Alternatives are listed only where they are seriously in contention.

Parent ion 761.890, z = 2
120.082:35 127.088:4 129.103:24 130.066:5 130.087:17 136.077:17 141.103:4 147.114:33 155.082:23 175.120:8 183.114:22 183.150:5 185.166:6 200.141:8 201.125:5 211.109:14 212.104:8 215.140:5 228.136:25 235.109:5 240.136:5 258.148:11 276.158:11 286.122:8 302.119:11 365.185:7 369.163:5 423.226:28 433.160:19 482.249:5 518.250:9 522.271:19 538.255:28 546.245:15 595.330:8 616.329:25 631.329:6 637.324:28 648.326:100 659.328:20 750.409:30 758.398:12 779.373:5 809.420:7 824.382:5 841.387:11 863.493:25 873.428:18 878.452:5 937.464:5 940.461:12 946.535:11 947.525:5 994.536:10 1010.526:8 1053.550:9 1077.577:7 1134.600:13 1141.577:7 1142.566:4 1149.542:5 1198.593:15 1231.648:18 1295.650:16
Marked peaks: {"y(1)": 147.11, "y(2)": 276.16, "y(3)": 423.23, "y(4)": 538.26, "y(5)": 637.32, "y(6)": 750.41, "y(7)": 863.49, "y(8)": 994.54, "y(9)": 1141.58, "y(10)": 1198.59, "y(11)": 1295.65, "y(11) 2+": 648.33, "b(2)": 228.14, "y(1)-H2O": 129.10, "y(1)-NH3": 130.09, "y(2)-H2O": 258.15, "y(9)-CH4SO": 1077.58, "y(10)-CH4SO": 1134.60, "y(11)-CH4SO": 1231.65, "y(11)-CH4SO 2+": 616.33, "b(2)-NH3": 211.11, "b(4)-NH3": 365.19, "a(2)": 200.14, "internal-PG-CO": 127.09, "internal-PG": 155.08, "internal-NP": 212.10, "internal-PGM[+15.9949]": 302.12, "internal-PGM[+15.9949]M": 433.16, "internal-PGM[+15.9949]ML": 546.25, "internal-PGM[+15.9949]MLL": 659.33, "imm F": 120.08}
Potential peptides:
  LNPGM[+15.9949]MLLVDFEK [50%]
  LNPGMM[+15.9949]LLVDFEK [50%]
The fragments leave the site open.

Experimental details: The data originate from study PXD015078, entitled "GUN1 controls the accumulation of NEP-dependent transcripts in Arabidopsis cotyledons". Species sampled: Arabidopsis thaliana. The sample: strain: Col-0; genotype: wild type; material: seedlings (cotyledons); treatment: lincomycin; time: 6 days after sowing; extract: soluble protein fraction. The protein sample was treated with trypsin for digestion. MS instrument: Q Exactive.